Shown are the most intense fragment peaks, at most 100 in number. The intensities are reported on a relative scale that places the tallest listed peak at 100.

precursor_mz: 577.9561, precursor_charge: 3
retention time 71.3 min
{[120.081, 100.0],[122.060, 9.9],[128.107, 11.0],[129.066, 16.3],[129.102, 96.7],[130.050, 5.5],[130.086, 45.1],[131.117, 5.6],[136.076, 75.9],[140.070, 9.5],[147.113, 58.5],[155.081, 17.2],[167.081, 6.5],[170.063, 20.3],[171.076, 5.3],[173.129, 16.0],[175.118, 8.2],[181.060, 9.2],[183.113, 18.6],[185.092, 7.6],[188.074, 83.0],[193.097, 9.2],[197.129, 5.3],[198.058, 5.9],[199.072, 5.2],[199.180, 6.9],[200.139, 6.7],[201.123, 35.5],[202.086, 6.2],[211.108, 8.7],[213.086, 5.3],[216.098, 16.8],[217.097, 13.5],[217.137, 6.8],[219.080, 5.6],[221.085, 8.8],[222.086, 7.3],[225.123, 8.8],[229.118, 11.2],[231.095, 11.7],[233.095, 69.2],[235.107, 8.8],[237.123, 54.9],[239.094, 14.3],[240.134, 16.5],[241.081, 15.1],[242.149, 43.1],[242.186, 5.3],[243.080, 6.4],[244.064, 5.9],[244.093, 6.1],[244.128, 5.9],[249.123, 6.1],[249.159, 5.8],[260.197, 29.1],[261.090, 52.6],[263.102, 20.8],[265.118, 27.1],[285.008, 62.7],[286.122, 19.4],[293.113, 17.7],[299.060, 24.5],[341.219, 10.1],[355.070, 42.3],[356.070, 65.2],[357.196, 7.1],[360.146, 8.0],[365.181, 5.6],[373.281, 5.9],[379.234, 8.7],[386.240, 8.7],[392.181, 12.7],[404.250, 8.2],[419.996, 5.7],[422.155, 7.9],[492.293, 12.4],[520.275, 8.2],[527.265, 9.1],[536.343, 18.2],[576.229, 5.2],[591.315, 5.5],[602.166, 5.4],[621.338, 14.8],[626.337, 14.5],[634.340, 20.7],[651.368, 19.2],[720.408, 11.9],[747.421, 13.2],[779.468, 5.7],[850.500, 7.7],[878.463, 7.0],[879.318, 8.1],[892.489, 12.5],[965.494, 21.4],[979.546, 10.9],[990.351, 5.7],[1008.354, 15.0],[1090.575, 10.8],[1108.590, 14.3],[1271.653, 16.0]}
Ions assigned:
mz,ion
147.113,y1+
260.197,y2+
373.281,y3+
536.343,y4+
651.368,y5+
779.468,y6+
850.500,y7+
979.546,y8+
1108.590,y9+
1271.653,y10+
261.090,b2+
129.102,y1-H2O+
130.086,y1-NH3+
242.186,y2-H2O+
634.340,y5-NH3+
1090.575,y9-H2O+
243.080,b2-H2O+
233.095,a2+
392.181,internal DYI
422.155,internal YEE
520.275,internal KDYI
136.076,immonium Y
Candidates:
#1 MEVTYEEAKDYILK, 0.99
Theoretical neutral mass: 1730.8437 Da; Matched intensity: 33%; Bond coverage: 11 of 13; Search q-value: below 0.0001; Source protein: Oligopeptidase F (pepF, A0A0B6AR47); Residues: 320-333; Species: Priestia megaterium; Precursor neutral mass: 1730.846 Da
Probable second peptide in the scan: TNEEFFSMLTEEKK (3+), giving b2+ 216.098, y3+ 404.250, y6+ 747.421, y7+ 878.463, y8+ 965.494

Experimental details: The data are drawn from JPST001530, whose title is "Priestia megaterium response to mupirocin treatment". The sample originates from Priestia megaterium NBRC 15308 = ATCC 14581. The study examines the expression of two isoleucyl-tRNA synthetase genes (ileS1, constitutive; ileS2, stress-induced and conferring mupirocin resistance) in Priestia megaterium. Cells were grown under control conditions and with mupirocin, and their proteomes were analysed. The peptides result from digestion with trypsin. Tandem mass spectra were obtained on Q Exactive.